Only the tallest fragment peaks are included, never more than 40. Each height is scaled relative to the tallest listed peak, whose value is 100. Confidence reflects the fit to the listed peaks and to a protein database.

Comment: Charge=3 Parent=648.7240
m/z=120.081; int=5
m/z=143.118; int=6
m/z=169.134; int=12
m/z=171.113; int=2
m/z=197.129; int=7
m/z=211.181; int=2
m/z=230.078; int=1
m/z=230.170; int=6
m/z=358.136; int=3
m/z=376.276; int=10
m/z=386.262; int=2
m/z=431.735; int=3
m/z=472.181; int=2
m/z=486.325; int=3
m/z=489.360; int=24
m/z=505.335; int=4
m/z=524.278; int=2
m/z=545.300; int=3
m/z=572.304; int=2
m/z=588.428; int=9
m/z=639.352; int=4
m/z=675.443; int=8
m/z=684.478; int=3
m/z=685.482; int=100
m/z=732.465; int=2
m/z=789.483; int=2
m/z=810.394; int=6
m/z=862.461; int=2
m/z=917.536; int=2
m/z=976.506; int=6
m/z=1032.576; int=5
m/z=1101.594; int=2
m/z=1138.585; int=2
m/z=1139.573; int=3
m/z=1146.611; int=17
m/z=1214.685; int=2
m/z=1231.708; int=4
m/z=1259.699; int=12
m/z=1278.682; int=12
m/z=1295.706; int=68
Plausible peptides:
#1 AVFK[+229.1629]GGQDNIPVLK[+229.1629]	good, 90%
Theoretical neutral mass: 1943.1610 Da
Matched intensity: 66%
Cleavages seen: 11 of 13
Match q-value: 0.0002
Precursor neutral mass: 1943.150 Da
Annotated peaks: y1 at 376.28; y2 at 489.36; y3 at 588.43; y4 at 685.48; b2 at 171.11; b4 at 675.44; b5 at 732.47; b6 at 789.48; b7 at 917.54; b8 at 1032.58; b9 at 1146.61; b10 at 1259.70; a2 at 143.12; a10 at 1231.71; int(PV-CO) at 169.13; int(PV) at 197.13; int(DN) at 230.08; int(QDN) at 358.14; int(FK[+229.1629]) at 505.34; immonium F at 120.08; whole tag at 230.17

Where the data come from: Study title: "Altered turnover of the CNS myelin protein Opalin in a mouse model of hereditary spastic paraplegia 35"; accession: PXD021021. The specimen is from Mus musculus. The study asks how loss of fatty acid 2-hydroxylase (FA2H), the cause of spastic paraplegia 35, changes the protein make-up of central nervous system myelin. Brain myelin from wild-type and FA2H knockout mice aged 6, 13 and 17 months was compared by TMT-labelled quantitative proteomics. Recorded for this sample: material: brain myelin; mixed conditions: wild type and FA2H knockout at 6, 13 and 17 months. Proteolytic enzyme: trypsin. The experiment used LTQ Orbitrap Velos as its mass spectrometer. Where isotope peaks gave a fragment's charge, it was converted to its singly charged m/z.